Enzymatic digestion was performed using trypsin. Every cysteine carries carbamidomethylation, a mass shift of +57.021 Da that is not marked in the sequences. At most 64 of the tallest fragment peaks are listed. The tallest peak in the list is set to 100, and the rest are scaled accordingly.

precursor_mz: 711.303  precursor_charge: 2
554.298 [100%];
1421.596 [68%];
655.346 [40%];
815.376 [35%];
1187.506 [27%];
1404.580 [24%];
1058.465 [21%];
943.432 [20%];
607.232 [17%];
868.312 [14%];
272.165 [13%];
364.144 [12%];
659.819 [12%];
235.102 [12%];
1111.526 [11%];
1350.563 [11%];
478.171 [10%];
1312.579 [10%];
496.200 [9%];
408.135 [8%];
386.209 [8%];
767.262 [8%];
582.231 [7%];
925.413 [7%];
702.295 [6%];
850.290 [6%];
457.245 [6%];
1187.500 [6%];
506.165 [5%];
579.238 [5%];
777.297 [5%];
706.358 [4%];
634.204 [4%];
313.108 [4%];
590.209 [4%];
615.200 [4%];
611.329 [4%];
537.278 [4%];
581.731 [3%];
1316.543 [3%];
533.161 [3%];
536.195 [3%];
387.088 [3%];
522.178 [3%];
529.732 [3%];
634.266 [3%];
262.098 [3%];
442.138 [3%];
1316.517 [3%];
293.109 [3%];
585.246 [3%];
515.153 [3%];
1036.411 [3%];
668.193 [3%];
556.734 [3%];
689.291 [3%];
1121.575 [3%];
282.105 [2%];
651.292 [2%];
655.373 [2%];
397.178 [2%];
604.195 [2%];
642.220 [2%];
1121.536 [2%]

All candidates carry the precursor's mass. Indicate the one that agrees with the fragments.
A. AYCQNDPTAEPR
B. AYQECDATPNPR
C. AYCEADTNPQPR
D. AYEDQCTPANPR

Answer: D
Matches (b and y ions) = 2 for A, 6 for B, 3 for C and 15 for D.

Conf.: very high
Peak identities: 235.102 is b2; 272.165 is y2; 293.109 is int YE; 364.144 is b3; 386.209 is y3; 408.135 is int YED; 457.245 is y4; 529.732 is y9 2+; 533.161 is int EDQC; 536.195 is int YEDQ; 537.278 is y5-NH3; 554.298 is y5; 579.238 is a5; 585.246 is y10-H2O 2+; 590.209 is b5-NH3; 607.232 is b5; 655.346 is y6; 702.295 is p-H2O 2+; 767.262 is b6; 815.376 is y7; 850.290 is b7-H2O; 868.312 is b7; 925.413 is y8-H2O; 943.432 is y8; 1036.411 is b9; 1058.465 is y9; 1187.506 is y10; 1350.563 is y11; 1421.596 is p